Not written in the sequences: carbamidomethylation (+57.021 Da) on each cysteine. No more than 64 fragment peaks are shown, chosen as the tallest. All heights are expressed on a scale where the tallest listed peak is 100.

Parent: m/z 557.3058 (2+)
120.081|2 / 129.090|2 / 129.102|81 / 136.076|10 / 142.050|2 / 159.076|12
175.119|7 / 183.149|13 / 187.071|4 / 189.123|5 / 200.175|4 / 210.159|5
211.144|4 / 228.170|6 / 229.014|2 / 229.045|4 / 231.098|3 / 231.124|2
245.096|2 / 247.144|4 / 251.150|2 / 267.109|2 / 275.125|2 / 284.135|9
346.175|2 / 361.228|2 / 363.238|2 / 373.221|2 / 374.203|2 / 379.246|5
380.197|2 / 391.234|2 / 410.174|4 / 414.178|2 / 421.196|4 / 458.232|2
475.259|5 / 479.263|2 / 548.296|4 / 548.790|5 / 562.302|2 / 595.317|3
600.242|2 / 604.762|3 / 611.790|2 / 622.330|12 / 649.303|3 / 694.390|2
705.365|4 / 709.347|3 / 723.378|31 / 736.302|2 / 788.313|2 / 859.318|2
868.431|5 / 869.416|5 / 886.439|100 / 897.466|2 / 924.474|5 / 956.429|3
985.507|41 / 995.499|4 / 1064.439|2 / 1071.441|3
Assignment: KVYTFNSVR (confidence 0.99)
Mass error: -0.7 ppm; Share of listed intensity explained: 54%; Cleavages seen: 6 of 8; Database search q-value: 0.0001; Observed mass: 1112.597 Da; Stretches of unproven order: N6-V8
Assignments:
m/z 886.439: y7+
m/z 985.507: y8+
m/z 723.378: y6+
m/z 622.330: y5+
m/z 136.076: Y immonium
m/z 175.119: y1+
m/z 228.170: b2+
m/z 548.790: precursor-NH3++
m/z 475.259: y4+
m/z 210.159: b2-H2O+
m/z 868.431: y7-H2O+
m/z 869.416: y7-NH3+
m/z 705.365: y6-H2O+
m/z 548.296: precursor-H2O++
m/z 211.144: b2-NH3+
m/z 200.175: a2+
m/z 391.234: b3+
m/z 373.221: b3-H2O+
m/z 120.081: F immonium
m/z 374.203: b3-NH3+
m/z 458.232: y4-NH3+
m/z 363.238: a3+

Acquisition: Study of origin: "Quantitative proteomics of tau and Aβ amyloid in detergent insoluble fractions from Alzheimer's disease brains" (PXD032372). The sample was prepared from Homo sapiens. Experimental condition: material: frontal cortex; clinical group: Alzheimer's disease. Proteolytic enzyme: Lys-N. Spectra from Orbitrap Eclipse, fragmentation method HCD.